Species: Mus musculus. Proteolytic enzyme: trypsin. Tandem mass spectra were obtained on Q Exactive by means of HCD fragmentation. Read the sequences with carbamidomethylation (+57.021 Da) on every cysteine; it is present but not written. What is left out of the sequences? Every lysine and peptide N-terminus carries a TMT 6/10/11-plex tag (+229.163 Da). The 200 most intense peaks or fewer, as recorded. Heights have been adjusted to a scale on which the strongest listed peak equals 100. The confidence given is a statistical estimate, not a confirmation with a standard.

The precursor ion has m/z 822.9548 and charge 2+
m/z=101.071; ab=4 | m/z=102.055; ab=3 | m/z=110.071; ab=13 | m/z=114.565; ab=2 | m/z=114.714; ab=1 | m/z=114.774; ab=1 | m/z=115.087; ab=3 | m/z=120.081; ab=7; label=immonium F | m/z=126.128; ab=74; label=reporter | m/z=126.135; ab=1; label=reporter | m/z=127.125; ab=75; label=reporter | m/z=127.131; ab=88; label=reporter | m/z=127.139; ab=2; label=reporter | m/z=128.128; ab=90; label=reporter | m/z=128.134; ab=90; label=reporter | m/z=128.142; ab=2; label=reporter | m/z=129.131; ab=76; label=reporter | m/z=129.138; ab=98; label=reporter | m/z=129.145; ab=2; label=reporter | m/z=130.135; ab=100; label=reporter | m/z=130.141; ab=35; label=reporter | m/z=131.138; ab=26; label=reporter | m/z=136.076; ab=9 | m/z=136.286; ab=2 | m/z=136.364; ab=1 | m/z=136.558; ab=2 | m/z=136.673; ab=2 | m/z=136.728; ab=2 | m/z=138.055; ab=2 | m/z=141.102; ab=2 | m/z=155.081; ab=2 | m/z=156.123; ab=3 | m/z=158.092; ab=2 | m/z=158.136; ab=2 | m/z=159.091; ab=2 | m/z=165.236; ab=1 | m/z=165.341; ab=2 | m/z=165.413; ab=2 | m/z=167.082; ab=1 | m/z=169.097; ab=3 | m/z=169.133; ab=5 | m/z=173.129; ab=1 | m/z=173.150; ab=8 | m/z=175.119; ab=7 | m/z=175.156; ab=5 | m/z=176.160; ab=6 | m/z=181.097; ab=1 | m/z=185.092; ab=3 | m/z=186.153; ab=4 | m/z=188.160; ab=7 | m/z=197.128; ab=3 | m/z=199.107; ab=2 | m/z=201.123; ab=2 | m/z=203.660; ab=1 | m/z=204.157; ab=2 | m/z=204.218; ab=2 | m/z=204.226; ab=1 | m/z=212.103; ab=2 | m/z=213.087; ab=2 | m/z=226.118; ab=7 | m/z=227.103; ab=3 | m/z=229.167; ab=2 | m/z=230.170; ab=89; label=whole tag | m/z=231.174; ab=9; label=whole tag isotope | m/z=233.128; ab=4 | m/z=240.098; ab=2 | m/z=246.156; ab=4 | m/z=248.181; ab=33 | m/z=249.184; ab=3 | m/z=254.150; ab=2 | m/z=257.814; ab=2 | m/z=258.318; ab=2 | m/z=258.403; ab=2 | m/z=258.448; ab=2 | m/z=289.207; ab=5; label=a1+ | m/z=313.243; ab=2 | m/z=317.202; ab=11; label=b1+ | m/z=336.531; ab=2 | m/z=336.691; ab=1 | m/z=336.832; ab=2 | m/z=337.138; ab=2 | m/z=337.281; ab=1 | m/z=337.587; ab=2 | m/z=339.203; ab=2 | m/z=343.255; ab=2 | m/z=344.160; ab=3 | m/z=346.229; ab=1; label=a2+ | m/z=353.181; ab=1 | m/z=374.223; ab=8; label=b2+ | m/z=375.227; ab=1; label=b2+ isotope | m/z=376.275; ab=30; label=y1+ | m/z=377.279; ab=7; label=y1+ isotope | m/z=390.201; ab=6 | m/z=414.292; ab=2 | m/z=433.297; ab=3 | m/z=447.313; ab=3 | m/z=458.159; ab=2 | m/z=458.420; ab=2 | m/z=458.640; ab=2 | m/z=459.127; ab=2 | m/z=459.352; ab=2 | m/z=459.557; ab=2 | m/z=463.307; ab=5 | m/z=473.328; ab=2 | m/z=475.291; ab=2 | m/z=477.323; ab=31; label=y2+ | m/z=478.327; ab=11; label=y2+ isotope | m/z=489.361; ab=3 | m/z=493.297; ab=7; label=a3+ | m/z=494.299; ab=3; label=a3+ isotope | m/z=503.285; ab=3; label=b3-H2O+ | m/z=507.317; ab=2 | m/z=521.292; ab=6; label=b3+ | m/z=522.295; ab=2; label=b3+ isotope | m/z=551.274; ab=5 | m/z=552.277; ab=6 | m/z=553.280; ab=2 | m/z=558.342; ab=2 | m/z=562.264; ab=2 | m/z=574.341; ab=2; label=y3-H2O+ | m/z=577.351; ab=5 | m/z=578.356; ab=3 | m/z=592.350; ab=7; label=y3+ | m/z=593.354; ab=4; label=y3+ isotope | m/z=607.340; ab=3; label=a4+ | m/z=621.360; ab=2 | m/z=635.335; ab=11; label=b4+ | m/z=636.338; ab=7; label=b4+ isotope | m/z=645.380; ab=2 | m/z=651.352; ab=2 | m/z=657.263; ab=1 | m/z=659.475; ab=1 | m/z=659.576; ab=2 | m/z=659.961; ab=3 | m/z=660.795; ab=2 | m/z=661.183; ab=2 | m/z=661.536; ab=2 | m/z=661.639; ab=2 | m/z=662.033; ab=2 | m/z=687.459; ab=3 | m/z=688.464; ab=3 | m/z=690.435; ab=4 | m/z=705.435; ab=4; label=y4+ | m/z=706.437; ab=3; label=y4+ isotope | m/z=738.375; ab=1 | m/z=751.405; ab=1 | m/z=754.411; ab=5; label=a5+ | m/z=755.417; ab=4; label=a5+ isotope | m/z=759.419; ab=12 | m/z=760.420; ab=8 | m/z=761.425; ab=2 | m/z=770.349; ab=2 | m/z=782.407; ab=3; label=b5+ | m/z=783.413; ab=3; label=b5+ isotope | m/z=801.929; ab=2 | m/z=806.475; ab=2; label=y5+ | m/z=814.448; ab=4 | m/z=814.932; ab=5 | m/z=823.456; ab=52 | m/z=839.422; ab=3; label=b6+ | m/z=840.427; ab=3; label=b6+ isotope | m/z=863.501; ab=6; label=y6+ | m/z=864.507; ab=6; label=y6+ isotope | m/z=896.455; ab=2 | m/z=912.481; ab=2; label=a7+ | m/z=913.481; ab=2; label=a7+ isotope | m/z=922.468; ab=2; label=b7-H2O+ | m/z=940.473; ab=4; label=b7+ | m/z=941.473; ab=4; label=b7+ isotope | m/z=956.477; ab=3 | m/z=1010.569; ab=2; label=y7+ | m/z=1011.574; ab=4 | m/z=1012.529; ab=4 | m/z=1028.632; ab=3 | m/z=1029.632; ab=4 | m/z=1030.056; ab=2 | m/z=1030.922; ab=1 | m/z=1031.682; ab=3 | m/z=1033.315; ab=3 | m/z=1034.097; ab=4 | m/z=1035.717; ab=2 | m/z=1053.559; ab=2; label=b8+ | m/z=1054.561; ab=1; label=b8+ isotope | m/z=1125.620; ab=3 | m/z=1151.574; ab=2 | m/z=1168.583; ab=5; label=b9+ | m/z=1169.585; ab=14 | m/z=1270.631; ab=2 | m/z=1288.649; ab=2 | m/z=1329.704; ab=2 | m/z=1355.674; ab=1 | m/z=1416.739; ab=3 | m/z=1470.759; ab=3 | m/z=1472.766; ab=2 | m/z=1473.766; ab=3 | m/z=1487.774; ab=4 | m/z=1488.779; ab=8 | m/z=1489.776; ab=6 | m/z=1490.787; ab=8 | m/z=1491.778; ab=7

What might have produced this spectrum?
SGFNFGTLDTK
ID confidence: firm